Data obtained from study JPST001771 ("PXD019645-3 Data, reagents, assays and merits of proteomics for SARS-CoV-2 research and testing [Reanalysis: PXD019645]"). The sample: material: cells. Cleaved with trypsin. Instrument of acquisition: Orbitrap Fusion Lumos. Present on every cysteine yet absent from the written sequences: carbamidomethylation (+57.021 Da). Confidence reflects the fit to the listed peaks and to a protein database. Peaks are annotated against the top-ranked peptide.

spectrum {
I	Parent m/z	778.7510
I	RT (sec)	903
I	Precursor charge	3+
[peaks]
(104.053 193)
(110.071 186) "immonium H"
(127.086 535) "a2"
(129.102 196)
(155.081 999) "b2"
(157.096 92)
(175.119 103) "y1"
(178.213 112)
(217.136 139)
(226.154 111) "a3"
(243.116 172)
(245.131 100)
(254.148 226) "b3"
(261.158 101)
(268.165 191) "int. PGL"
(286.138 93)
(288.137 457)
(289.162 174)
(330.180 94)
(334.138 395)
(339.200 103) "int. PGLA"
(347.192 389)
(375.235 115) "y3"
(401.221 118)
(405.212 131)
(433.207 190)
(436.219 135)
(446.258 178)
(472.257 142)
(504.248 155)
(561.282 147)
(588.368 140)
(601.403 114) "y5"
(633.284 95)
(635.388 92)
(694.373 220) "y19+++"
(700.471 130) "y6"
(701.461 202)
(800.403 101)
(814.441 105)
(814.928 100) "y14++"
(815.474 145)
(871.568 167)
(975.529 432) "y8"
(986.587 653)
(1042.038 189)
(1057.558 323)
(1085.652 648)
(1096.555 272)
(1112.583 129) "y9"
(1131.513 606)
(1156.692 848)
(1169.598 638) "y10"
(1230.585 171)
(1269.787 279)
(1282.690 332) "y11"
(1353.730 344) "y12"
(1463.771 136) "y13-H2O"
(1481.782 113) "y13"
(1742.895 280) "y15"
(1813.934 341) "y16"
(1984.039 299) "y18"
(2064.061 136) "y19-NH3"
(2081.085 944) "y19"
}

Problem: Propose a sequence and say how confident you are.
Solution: GPVPGLANFQALGHCDVLLSLR
Confidence: confident, 99%